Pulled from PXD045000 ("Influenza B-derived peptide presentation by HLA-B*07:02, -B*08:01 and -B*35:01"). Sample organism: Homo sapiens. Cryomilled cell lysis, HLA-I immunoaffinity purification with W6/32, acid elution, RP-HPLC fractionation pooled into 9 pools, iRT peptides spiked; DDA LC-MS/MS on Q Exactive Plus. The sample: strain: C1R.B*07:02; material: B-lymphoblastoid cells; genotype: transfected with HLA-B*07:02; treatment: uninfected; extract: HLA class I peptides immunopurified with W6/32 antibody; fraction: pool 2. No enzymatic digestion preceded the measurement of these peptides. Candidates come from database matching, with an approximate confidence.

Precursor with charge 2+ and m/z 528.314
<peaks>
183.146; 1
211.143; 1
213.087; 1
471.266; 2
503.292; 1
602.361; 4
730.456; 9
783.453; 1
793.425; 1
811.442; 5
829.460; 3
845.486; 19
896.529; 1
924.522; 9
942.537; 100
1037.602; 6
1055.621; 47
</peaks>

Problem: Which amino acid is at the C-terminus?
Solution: Residue: leucine or isoleucine (L/I).

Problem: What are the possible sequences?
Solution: IPDKVRGSAL
ID confidence: 99%
Other contenders: none in contention

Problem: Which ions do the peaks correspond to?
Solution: 942.537 -> y9+, 1055.621 -> precursor+, 845.486 -> y8+, 730.456 -> y7+, 924.522 -> b9+, 602.361 -> y6+, 183.146 -> a2+, 503.292 -> y5+, 213.087 -> internal PD, 896.529 -> a9+, 211.143 -> b2+